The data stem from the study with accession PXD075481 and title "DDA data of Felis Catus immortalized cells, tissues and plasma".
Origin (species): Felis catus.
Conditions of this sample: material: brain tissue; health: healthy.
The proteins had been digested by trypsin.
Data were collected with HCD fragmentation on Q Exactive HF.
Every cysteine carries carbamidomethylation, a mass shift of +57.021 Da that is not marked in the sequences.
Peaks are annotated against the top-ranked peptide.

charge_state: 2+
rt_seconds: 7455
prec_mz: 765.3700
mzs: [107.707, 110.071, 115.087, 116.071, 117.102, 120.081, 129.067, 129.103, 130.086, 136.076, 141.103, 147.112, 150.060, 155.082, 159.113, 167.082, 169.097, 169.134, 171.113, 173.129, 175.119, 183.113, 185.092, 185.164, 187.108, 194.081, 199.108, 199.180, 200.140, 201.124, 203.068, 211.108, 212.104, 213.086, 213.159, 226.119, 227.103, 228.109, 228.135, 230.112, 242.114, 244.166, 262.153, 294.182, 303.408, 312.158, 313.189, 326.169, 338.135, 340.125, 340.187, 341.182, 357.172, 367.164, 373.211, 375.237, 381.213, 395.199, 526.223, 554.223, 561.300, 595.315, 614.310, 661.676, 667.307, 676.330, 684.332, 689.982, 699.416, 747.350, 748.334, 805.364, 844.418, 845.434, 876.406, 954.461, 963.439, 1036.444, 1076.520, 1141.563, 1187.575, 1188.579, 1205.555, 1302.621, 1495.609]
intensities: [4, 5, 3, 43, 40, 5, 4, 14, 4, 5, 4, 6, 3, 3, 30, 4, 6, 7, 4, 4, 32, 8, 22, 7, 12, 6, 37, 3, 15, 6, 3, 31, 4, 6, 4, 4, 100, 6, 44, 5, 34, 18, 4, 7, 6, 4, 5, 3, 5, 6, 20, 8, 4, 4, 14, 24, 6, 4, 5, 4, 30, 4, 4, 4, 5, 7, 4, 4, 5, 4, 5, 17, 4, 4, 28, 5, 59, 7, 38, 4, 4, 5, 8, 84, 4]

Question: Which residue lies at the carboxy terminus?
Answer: Arginine, i.e. R.

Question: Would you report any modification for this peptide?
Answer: Negative.

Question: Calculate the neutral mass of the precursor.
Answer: Mass (neutral) 1528.725 Da, computed as (m/z − 1.00728) × 2.

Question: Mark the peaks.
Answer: y12 (1302.621) | y9 (963.439) | b2 (228.135) | y10 (1076.520) | y1 (175.119) | b2-17 (211.108) | y5 (561.300) | y8 (876.406) | y3 (375.237) | int. PEI (340.187) | y7 (805.364) | a2 (200.140) | y11 (1205.555) | y6 (676.330) | y11-18 iso1 (1188.579) | y2 (262.153) | y11-18 (1187.575)

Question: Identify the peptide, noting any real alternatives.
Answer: VQPEISAEDADLSR
Estimated confidence: 99%